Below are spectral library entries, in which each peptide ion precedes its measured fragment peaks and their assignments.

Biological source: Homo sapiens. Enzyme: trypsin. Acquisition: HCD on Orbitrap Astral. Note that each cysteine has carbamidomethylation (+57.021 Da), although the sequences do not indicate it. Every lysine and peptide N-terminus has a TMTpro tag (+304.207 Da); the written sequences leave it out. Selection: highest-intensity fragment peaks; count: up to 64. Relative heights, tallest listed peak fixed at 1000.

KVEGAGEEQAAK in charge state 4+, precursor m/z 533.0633
• 110.071 → 125
• 136.075 → 66
• 147.075 → 82
• 175.118 → 117
• 187.073 → 123 = internal EG
• 230.169 → 195
• 233.181 → 64
• 240.097 → 197 = internal EQ-H2O
• 258.109 → 91 = internal EQ
• 305.213 → 106 = intact tag
• 322.553 → 78
• 333.203 → 65
• 352.223 → 150
• 369.262 → 85 = b1(2+)
• 383.556 → 114
• 388.289 → 102
• 404.281 → 164
• 416.257 → 96
• 426.928 → 67
• 437.219 → 91
• 451.318 → 671 = y1
• 475.271 → 70
• 483.316 → 459 = b3(2+)
• 501.284 → 93
• 511.827 → 292 = b4(2+)
• 517.273 → 66
• 522.356 → 861 = y2
• 527.282 → 81
• 528.655 → 87
• 536.969 → 113
• 547.344 → 634 = b5(2+)
• 548.372 → 91
• 549.322 → 87
• 575.854 → 361 = b6(2+)
• 593.393 → 453 = y3
• 594.408 → 117
• 617.871 → 87
• 626.383 → 247
• 633.009 → 62
• 640.376 → 1000 = b7(2+)
• 645.877 → 100
• 649.811 → 84
• 651.369 → 71
• 684.917 → 81
• 690.909 → 78
• 702.148 → 88
• 704.422 → 109 = y4-NH3
• 704.900 → 413 = b8(2+)
• 718.882 → 73
• 719.348 → 71
• 719.866 → 122
• 721.449 → 86 = y4
• 760.767 → 126
• 768.928 → 109 = b9(2+)
• 769.246 → 66
• 799.434 → 132
• 827.986 → 88
• 858.230 → 75
• 880.415 → 92
• 904.550 → 87
• 905.431 → 76
• 905.555 → 121
• 910.569 → 73
• 1125.631 → 70
Probability: 0.99

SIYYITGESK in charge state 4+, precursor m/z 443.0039
• 119.049 → 94
• 136.075 → 1000 = Y immonium
• 155.162 → 216
• 159.171 → 100
• 194.648 → 105
• 230.169 → 135
• 239.171 → 80
• 249.160 → 254
• 285.161 → 86
• 288.123 → 86
• 288.202 → 367
• 305.213 → 80 = intact tag
• 325.194 → 73 = y3-H2O(2+)
• 326.714 → 83
• 327.134 → 160
• 348.258 → 89
• 378.884 → 122
• 392.248 → 364 = b1
• 396.755 → 77
• 449.303 → 97
• 450.318 → 119
• 451.321 → 431 = y1
• 487.320 → 131 = b2-H2O
• 505.332 → 478 = b2
• 538.350 → 178 = y2
• 551.809 → 77
• 560.278 → 443
• 587.289 → 79
• 590.344 → 75
• 595.347 → 167
• 596.342 → 360
• 596.556 → 117
• 598.283 → 88
• 632.842 → 91 = y8(2+)
• 649.397 → 316
• 653.395 → 83
• 668.398 → 255 = b3
• 692.922 → 580
• 700.392 → 143
• 702.395 → 88
• 706.403 → 73 = y4-H2O
• 718.723 → 287
• 722.508 → 99
• 723.489 → 205
• 724.480 → 171
• 727.501 → 350
• 728.502 → 381
• 732.878 → 92
• 761.463 → 116
• 769.108 → 115
• 770.240 → 347
• 770.436 → 346
• 790.460 → 84
• 797.805 → 108
• 798.153 → 119
• 807.717 → 179
• 818.965 → 73
• 820.469 → 94
• 831.458 → 91 = b4
• 842.432 → 236
• 867.615 → 240
• 930.468 → 105
• 944.541 → 197 = b5
• 1039.848 → 205
Probability: 0.99